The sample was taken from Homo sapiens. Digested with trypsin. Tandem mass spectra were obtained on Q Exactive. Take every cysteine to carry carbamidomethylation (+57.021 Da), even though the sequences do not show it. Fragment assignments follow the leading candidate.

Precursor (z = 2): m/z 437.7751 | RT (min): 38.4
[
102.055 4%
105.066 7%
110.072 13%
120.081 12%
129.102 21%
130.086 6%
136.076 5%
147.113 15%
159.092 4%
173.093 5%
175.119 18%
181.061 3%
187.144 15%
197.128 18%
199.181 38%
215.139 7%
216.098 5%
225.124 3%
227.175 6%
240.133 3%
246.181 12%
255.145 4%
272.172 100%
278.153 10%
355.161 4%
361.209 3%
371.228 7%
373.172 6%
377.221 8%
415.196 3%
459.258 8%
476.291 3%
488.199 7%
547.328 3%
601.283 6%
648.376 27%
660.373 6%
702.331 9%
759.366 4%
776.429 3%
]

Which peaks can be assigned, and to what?
147.113 is y1 | 278.153 is y2 | 377.221 is y3 | 476.291 is y4 | 547.328 is y5 | 648.376 is y6 | 227.175 is b2 | 129.102 is y1-18 | 130.086 is y1-17 | 199.181 is a2 | 371.228 is internal TAVV

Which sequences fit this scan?
LITAVVMK
Confidence: almost certain

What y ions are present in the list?
y1, y2, y3, y4, y5 and y6.

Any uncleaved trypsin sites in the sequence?
No missed cleavages.

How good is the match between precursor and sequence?
The m/z calculates to 437.7752, so the error is -0.1 ppm.